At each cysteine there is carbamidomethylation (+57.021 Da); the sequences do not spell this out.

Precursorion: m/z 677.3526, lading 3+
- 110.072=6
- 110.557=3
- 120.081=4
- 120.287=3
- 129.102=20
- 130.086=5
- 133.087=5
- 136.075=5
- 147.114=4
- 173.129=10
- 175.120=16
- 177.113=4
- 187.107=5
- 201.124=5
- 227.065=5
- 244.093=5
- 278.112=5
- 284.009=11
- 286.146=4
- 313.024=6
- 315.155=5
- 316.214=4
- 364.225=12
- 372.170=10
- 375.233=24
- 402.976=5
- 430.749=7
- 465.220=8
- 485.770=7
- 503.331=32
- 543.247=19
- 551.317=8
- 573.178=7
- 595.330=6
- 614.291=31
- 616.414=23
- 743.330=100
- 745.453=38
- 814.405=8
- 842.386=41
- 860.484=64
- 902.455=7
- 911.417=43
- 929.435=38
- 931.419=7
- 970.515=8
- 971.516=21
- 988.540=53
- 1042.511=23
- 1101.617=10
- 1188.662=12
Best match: REEQAEVSLQDEIKSLR (99%)
Elemental formula: C84H144N26O32; Share of listed intensity explained: 84%; Cleavages seen: 13 of 16; Source protein: RUN and FYVE domain-containing protein 4 (RUFY4, Q6ZNE9)
What each peak is:
int SL-CO	173.129
y(1)+	175.120
int VS	187.107
int SL	201.124
int QD	244.093
b(2)+	286.146
y(6)-H2O++	364.225
b(6)++	372.170
y(3)+	375.233
y(7)++	430.749
b(8)++	465.220
y(8)-H2O++	485.770
y(4)+	503.331
b(4)+	543.247
y(9)++	551.317
b(5)+	614.291
y(5)+	616.414
b(6)+	743.330
y(6)+	745.453
a(7)+	814.405
b(7)+	842.386
y(7)+	860.484
b(8)-H2O+	911.417
b(8)+	929.435
y(8)-H2O+	970.515
y(8)-NH3+	971.516
y(8)+	988.540
b(9)+	1042.511
y(9)+	1101.617
y(10)+	1188.662

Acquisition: The sample is from Homo sapiens. The protein sample was treated with trypsin for digestion. Which fragmentation method? HCD.